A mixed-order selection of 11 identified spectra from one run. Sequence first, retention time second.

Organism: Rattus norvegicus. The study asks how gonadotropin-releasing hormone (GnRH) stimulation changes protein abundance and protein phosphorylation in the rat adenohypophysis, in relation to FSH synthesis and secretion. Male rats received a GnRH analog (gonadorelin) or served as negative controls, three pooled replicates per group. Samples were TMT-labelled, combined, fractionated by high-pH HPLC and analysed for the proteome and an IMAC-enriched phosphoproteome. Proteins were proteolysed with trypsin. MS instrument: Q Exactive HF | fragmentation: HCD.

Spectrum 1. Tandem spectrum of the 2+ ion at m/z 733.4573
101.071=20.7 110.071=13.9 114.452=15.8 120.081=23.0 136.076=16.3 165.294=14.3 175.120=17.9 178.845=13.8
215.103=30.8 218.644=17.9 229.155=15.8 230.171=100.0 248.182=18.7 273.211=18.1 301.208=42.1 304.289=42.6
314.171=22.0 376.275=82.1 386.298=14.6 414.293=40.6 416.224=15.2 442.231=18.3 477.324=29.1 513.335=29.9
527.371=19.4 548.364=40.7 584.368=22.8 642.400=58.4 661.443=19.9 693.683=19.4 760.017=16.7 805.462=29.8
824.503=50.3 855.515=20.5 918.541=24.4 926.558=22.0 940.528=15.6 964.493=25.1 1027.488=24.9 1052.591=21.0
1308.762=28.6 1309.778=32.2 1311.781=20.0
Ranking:
#1 (+229.16)-AILN(+0.98)YIATK(+229.16) - 0.99
Ions assigned:
- 136.076: Y immonium
- 230.171: cleaved tag
- 273.211: a1
- 301.208: b1
- 376.275: y1
- 386.298: a2
- 414.293: b2
- 477.324: y2
- 527.371: b3
- 548.364: y3
- 642.400: b4
- 661.443: y4
- 805.462: b5
- 824.503: y5
- 918.541: b6
Retention time: 48.8 min

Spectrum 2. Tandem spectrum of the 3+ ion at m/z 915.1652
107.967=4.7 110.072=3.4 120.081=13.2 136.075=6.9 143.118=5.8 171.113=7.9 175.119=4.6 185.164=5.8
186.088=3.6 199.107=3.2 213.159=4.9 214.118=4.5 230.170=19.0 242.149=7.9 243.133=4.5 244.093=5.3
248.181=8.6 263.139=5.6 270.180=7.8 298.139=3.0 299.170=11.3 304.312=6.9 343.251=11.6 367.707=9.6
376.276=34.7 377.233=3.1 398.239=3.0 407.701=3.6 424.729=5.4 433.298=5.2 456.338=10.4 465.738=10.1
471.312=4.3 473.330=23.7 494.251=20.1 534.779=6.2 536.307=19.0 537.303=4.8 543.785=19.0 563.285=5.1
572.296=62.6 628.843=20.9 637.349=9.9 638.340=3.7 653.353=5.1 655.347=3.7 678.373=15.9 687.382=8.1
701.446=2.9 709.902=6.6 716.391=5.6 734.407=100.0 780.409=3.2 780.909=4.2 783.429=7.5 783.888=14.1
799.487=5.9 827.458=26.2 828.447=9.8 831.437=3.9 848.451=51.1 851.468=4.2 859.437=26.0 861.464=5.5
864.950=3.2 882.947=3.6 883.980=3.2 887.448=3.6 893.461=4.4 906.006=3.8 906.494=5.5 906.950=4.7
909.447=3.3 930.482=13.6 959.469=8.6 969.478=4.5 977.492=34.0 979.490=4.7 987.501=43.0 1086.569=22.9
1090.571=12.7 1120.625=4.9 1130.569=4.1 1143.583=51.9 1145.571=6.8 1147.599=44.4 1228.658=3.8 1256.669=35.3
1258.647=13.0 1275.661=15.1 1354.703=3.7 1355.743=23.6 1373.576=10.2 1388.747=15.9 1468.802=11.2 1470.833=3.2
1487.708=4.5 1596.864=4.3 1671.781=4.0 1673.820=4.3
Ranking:
#1 (+229.16)-TNELGDAGVGLVLQGLQ(+0.98)NPTC(+57.02)K(+229.16) - 0.99
Ions assigned:
- 143.118: LG-CO internal
- 171.113: LG internal
- 185.164: LV-CO internal
- 186.088: QG internal
- 199.107: PT internal
- 213.159: LV internal
- 214.118: GVG internal
- 230.170: cleaved tag
- 242.149: LQ internal
- 243.133: EL internal
- 244.093: NE internal
- 270.180: VGL internal
- 299.170: LQG internal
- 367.707: y4++
- 376.276: y1
- 398.239: VLQG internal
- 424.729: y5++
- 536.307: y2
- 637.349: y3
- 638.340: y9++
- 687.382: b4
- 716.391: y4-H2O
- 734.407: y4
- 831.437: y5-NH3
- 848.451: y5
- 859.437: b6
- 930.482: b7
- 959.469: y6-H2O
- 969.478: b8-H2O
- 977.492: y6
- 987.501: b8
- 1086.569: b9
- 1090.571: y7
- 1130.569: y8-NH3
- 1143.583: b10
- 1147.599: y8
- 1256.669: b11
- 1258.647: y9-NH3
- 1275.661: y9
- 1355.743: b12
- 1388.747: y10
- 1468.802: b13
- 1596.864: b14
Retention time: 50.8 min

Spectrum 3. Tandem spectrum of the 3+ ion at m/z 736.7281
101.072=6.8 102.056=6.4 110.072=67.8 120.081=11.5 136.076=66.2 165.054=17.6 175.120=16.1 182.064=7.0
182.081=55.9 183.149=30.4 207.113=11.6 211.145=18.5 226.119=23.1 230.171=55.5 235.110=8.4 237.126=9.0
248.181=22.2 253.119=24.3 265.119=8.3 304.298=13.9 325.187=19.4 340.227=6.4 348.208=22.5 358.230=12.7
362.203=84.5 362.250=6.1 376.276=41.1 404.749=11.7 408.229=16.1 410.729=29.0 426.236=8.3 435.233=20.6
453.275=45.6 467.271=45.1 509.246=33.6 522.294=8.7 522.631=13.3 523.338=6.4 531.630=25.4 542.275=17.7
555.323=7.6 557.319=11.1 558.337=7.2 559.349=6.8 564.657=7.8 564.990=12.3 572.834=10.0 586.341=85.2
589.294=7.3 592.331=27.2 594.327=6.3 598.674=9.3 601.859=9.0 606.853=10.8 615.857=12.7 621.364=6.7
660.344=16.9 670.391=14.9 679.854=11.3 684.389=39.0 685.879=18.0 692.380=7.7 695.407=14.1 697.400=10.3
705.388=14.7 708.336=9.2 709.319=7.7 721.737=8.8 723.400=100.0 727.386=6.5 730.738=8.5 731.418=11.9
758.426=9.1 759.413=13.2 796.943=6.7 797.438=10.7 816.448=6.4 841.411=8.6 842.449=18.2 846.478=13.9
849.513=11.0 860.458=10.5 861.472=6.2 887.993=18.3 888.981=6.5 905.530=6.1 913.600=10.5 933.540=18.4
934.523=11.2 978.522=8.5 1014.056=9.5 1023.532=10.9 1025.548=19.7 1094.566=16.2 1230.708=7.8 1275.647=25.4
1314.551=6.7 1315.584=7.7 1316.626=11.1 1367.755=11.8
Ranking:
#1 (+229.16)-QLDHPLPTVHPQVTYAY - 0.99
Ions assigned:
- 101.072: Q immonium
- 110.072: H immonium
- 136.076: Y immonium
- 182.081: y1
- 183.149: PL-CO internal
- 211.145: PL internal
- 226.119: PQ internal
- 230.171: cleaved tag
- 235.110: y2-H2O
- 237.126: TY-CO internal
- 253.119: y2
- 265.119: TY internal
- 325.187: PQV internal
- 358.230: b1
- 362.203: b4++
- 410.729: b5++
- 426.236: PQVT internal
- 435.233: PTVH internal
- 467.271: b6++
- 557.319: b8-H2O++
- 586.341: b3
- 606.853: b9-H2O++
- 615.857: b9++
- 660.344: PTVHPQ internal
- 684.389: b10++
- 695.407: a4
- 705.388: b4-H2O
- 723.400: b4
- 796.943: b12++
- 797.438: b12++ isotope
- 841.411: y7
- 846.478: b13++
- 887.993: b14-H2O++
- 933.540: b6
- 978.522: b15++
- 1014.056: b16++
- 1230.708: b9
- 1275.647: y11
- 1367.755: b10
Retention time: 39.5 min

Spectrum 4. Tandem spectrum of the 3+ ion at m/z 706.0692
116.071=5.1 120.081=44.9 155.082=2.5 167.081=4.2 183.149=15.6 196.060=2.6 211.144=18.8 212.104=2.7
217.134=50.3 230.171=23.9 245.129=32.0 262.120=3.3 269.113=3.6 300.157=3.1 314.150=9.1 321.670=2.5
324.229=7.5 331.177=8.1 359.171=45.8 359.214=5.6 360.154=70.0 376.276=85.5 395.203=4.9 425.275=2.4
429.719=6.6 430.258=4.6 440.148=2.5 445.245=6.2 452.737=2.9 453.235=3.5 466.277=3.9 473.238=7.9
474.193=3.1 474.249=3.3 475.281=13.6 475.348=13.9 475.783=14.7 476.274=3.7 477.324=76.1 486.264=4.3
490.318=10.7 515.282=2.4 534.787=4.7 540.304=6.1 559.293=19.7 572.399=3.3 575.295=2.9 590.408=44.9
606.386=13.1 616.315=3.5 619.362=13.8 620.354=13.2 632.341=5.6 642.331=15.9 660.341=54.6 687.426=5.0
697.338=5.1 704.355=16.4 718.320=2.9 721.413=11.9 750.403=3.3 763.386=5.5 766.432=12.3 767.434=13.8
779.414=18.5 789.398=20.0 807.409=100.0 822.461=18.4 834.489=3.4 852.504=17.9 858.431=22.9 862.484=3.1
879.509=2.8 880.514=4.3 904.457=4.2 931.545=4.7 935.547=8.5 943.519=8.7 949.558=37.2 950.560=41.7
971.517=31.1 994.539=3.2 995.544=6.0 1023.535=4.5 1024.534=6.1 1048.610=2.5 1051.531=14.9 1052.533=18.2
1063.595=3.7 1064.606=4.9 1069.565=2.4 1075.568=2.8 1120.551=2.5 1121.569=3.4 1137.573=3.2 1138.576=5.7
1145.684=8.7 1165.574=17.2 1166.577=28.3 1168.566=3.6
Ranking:
#1 (+229.16)-WSSNPGLPLLTDMVK(+229.16) - 0.99
Ions assigned:
- 230.171: cleaved tag
- 376.276: y1
- 475.348: y2
- 606.386: y3
- 704.355: b4
- 721.413: y4
- 822.461: y5
- 858.431: b6
- 935.547: y6
- 943.519: a7
- 971.517: b7
- 1145.684: y8
Retention time: 53.2 min

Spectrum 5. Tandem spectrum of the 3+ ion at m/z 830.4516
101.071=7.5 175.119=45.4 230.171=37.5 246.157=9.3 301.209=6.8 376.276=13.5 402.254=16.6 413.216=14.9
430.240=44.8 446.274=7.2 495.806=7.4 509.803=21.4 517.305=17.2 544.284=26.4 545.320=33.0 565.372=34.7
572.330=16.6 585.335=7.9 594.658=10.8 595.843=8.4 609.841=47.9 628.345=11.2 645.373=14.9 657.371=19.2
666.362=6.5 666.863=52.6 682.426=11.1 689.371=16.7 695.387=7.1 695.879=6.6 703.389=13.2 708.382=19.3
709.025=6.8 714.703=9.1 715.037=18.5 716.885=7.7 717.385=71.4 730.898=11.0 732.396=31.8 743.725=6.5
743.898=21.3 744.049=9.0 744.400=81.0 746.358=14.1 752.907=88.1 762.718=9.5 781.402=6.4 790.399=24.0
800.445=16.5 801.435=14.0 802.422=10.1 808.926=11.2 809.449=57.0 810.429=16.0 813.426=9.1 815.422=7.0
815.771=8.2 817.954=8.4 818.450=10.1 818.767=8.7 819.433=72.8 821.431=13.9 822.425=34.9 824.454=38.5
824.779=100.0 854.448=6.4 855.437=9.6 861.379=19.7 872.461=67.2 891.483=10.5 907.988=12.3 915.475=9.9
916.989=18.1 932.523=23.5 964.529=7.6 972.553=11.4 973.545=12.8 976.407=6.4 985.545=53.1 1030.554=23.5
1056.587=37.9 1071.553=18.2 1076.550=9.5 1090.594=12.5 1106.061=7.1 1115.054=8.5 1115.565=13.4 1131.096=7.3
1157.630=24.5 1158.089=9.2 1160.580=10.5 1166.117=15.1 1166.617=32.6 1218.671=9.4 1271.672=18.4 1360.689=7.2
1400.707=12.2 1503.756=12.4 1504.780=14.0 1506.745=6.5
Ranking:
#1 (+229.16)-SK(+229.16)ENTAENTALQSLNPSAR - 0.99
Ions assigned:
- 101.071: Q immonium
- 175.119: y1
- 230.171: cleaved tag
- 246.157: y2
- 402.254: b3++
- 413.216: y4-NH3
- 430.240: y4
- 509.803: b5++
- 544.284: y5
- 545.320: b6++
- 609.841: b7++
- 657.371: y6
- 666.863: b8++
- 708.382: b9-H2O++
- 717.385: b9++
- 743.898: b10-H2O++
- 744.400: y7
- 752.907: b10++
- 800.445: b11-H2O++
- 809.449: b11++
- 824.454: precursor-H2O+++
- 824.779: precursor-NH3+++
- 854.448: y8-H2O
- 855.437: y8-NH3
- 872.461: y8
- 907.988: b13-H2O++
- 916.989: b13++
- 964.529: b14-H2O++
- 973.545: b14++
- 985.545: y9
- 1030.554: b15++
- 1056.587: y10
- 1157.630: y11
- 1218.671: b7
- 1271.672: y12
- 1400.707: y13
Retention time: 31.1 min

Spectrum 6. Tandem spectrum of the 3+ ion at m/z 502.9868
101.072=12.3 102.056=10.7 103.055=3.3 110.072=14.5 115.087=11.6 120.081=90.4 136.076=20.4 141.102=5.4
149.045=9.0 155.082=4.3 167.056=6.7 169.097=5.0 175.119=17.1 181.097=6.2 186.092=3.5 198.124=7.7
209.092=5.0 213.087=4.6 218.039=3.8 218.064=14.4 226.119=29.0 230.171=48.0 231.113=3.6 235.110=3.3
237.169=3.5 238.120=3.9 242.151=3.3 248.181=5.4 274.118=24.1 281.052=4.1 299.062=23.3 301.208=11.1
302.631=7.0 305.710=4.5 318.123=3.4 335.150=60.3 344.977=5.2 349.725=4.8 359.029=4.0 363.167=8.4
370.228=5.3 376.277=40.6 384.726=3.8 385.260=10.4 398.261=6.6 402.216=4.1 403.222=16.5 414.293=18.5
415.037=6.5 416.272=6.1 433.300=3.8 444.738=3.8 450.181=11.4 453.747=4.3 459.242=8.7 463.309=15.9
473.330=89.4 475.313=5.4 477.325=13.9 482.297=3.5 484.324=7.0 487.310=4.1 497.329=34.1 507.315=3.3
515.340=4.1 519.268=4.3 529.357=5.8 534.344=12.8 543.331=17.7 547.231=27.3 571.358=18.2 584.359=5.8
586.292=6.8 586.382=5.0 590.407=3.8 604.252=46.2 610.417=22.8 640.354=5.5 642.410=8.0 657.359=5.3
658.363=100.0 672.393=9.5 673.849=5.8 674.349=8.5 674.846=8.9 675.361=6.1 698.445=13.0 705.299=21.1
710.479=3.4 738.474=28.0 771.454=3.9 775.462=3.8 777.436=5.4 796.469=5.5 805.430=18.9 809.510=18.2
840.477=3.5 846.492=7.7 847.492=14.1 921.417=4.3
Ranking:
#1 (+229.16)-PAVLQAPQPK(+229.16) - 0.99
Ions assigned:
- 101.072: Q immonium
- 230.171: cleaved tag
- 237.169: y2++
- 349.725: y4++
- 376.277: y1
- 398.261: b2
- 473.330: y2
- 497.329: b3
- 584.359: y3-NH3
- 610.417: b4
- 698.445: y4
- 710.479: a5
- 738.474: b5
- 809.510: b6
Retention time: 34.5 min

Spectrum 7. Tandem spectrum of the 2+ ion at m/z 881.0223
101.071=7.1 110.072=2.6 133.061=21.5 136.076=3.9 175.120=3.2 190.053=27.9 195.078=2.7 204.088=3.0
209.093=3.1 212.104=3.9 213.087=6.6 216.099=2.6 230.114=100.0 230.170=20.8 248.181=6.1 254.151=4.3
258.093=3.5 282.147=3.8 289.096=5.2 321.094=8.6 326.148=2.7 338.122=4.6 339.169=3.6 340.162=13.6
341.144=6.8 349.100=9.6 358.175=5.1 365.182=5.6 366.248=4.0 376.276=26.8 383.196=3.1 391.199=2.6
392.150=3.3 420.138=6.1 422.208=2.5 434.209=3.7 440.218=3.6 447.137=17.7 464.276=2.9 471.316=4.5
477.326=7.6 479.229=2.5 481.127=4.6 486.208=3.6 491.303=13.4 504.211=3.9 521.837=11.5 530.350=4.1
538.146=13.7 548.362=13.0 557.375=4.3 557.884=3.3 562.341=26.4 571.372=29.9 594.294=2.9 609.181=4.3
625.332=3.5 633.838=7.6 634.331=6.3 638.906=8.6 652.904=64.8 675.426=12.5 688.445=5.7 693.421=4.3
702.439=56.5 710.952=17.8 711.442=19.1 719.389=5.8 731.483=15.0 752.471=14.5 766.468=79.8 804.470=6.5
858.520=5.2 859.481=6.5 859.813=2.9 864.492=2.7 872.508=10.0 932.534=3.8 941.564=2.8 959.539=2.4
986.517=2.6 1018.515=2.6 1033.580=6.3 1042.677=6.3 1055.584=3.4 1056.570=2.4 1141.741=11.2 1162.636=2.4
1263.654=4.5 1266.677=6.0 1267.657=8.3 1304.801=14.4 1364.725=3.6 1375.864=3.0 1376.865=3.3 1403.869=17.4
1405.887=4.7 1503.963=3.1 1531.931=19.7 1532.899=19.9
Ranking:
#1 (+229.16)-SGK(+229.16)PLTVYVQPN - 0.99
Ions assigned:
- 101.071: Q immonium
- 133.061: y1
- 136.076: Y immonium
- 212.104: y2-H2O
- 213.087: y2-NH3
- 230.114: y2
- 230.170: cleaved tag
- 340.162: y3-H2O
- 341.144: y3-NH3
- 358.175: y3
- 391.199: YVQ internal
- 440.218: y4-NH3
- 521.837: b6++
- 571.372: b7++
- 652.904: b8++
- 702.439: b9++
- 731.483: b3
- 766.468: b10++
- 872.508: precursor-NH3++
- 1042.677: b6
- 1141.741: b7
- 1304.801: b8
- 1403.869: b9
- 1531.931: b10
Retention time: 37.4 min

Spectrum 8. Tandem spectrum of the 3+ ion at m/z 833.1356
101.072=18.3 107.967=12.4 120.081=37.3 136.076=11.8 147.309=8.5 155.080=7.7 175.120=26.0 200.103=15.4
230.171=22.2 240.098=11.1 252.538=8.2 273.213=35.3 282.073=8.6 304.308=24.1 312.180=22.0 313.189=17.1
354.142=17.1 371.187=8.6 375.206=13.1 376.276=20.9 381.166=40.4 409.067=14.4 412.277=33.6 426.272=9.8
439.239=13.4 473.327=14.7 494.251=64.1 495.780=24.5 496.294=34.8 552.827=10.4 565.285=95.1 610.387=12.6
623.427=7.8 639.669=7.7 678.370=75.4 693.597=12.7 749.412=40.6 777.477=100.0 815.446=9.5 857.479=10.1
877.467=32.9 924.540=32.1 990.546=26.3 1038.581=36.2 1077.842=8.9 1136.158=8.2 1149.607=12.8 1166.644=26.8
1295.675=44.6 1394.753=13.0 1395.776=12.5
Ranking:
#1 (+229.16)-C(+47.98)IALAQLLVEQNFPAIAIHR - 0.90
Ions assigned:
- 101.072: Q immonium
- 120.081: F immonium
- 175.120: y1
- 200.103: AQ internal
- 230.171: cleaved tag
- 312.180: y2
- 313.189: LAQ internal
- 381.166: b1
- 426.272: LAQL internal
- 494.251: b2
- 496.294: y4
- 565.285: b3
- 678.370: b4
- 749.412: b5
- 777.477: y7
- 877.467: b6
- 924.540: y8
- 990.546: b7
- 1038.581: y9
- 1149.607: y10-NH3
- 1166.644: y10
- 1295.675: y11
- 1394.753: y12
Retention time: 56.7 min

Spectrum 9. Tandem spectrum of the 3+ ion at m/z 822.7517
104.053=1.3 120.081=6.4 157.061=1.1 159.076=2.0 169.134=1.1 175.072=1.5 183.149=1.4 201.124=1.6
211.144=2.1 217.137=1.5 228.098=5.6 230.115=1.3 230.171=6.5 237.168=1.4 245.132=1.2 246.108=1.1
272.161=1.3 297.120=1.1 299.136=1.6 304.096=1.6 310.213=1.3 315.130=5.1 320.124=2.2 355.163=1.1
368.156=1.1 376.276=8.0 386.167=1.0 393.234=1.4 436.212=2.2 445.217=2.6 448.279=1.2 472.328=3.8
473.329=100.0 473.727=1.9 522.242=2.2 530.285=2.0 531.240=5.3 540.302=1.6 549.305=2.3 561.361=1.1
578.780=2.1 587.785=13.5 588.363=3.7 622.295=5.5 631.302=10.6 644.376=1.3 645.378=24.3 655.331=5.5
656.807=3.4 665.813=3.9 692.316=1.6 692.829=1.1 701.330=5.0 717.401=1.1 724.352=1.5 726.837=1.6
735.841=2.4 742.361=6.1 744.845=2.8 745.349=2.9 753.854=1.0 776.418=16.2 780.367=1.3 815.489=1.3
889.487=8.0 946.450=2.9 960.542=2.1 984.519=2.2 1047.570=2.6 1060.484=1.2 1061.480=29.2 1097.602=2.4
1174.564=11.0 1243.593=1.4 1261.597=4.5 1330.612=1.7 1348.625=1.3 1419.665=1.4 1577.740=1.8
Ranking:
#1 (+229.16)-YFDSFGDLSSASAIMGN(+0.98)PK(+229.16) - 0.99
Ions assigned:
- 104.053: M immonium
- 120.081: F immonium
- 157.061: SS-H2O internal
- 159.076: SA internal
- 175.072: SS internal
- 201.124: LS internal
- 217.137: IM-CO internal
- 228.098: SSA-H2O internal
- 230.115: ASA internal
- 230.171: cleaved tag
- 237.168: y2++
- 245.132: IM internal
- 246.108: SSA internal
- 272.161: SAI internal
- 304.096: MGN(+0.98) internal
- 320.124: FGD internal
- 376.276: y1
- 393.234: b1
- 473.329: y2
- 540.302: b2
- 645.378: y4
- 655.331: b3
- 724.352: b4-H2O
- 742.361: b4
- 776.418: y5
- 946.450: b6
- 960.542: y7
- 1047.570: y8
- 1061.480: b7
- 1174.564: b8
- 1243.593: b9-H2O
- 1261.597: b9
- 1330.612: b10-H2O
- 1348.625: b10
- 1419.665: b11
- 1577.740: b13
Retention time: 50.3 min

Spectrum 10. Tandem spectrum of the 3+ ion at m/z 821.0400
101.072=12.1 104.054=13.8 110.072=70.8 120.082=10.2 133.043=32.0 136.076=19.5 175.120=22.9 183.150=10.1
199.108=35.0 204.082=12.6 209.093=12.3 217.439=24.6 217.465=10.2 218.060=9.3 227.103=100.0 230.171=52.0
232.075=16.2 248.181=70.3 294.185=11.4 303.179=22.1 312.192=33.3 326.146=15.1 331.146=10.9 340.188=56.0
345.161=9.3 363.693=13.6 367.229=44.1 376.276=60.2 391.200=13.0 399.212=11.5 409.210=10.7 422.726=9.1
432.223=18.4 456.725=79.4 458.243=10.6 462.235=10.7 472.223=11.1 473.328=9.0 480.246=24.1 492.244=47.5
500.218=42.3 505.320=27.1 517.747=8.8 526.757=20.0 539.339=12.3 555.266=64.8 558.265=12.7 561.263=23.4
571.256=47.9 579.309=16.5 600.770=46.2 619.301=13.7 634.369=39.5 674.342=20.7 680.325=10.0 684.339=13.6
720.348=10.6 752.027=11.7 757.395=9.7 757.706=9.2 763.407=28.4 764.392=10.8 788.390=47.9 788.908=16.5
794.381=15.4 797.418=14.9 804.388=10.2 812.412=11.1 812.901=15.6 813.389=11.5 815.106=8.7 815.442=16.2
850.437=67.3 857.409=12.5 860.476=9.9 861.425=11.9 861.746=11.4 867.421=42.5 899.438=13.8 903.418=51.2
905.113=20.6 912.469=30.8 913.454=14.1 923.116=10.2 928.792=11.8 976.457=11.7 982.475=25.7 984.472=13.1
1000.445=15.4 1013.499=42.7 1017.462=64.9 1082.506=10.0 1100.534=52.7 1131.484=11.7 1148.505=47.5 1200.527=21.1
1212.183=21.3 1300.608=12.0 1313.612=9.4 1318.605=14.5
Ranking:
#1 (+229.16)-HPDFADAC(+57.02)GLMNN(+0.98)NIEEQR - 0.95
#2 (+229.16)-HPDFADAC(+57.02)GLMNNN(+0.98)IEEQR - 0.05
The peaks do not settle the modification site.
Ions assigned, taking the likeliest candidate:
- 101.072: Q immonium
- 104.054: M immonium
- 110.072: H immonium
- 120.082: F immonium
- 133.043: C(cam) immonium
- 175.120: y1
- 230.171: cleaved tag
- 303.179: y2
- 331.146: C(+57.02)GL internal
- 363.693: b4++
- 367.229: b1
- 399.212: b5++
- 432.223: y3
- 456.725: b6++
- 492.244: b7++
- 561.263: y4
- 579.309: b3
- 600.770: b9++
- 674.342: y5
- 788.390: y6
- 797.418: b5
- 903.418: y7
- 1000.445: y8-NH3
- 1017.462: y8
- 1131.484: y9-NH3
- 1148.505: y9
- 1200.527: b9
- 1300.608: y11-H2O
- 1313.612: b10
- 1318.605: y11
Retention time: 37.3 min

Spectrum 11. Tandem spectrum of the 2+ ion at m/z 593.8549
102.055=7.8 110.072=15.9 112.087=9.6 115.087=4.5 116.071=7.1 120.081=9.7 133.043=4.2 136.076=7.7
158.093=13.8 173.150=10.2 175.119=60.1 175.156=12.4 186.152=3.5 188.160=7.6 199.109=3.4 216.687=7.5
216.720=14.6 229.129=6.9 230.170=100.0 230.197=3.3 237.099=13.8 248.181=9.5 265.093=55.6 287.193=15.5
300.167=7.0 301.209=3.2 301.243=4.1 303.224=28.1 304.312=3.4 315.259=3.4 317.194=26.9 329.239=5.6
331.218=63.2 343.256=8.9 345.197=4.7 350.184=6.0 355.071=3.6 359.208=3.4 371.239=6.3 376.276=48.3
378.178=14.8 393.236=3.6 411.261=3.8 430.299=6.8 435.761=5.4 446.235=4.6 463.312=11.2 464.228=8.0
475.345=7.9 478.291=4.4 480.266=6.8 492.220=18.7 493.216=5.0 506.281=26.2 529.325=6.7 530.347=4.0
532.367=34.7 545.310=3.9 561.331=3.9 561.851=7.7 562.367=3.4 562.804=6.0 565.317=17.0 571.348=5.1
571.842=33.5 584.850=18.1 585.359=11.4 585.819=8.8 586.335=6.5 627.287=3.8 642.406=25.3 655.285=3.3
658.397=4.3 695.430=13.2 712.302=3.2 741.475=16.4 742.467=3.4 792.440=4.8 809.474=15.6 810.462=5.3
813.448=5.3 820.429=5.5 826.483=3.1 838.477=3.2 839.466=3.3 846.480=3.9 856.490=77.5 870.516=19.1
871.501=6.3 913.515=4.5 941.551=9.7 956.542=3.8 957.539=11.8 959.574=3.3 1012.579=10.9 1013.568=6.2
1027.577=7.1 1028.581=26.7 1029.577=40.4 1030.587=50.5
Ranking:
#1 (+229.16)-TPTLVEAAR - 0.99
Ions assigned:
- 102.055: E immonium
- 112.087: R-NH3 immonium
- 158.093: y1-NH3
- 175.119: y1
- 229.129: y2-NH3
- 230.170: cleaved tag
- 300.167: y3-NH3
- 303.224: a1
- 317.194: y3
- 331.218: b1
- 411.261: PTLV internal
- 446.235: y4
- 529.325: b3
- 545.310: y5
- 584.850: precursor-H2O++
- 642.406: b4
- 658.397: y6
- 741.475: b5
- 838.477: y8-H2O
- 839.466: y8-NH3
- 856.490: y8
- 870.516: b6
- 941.551: b7
- 1012.579: b8
Retention time: 26.3 min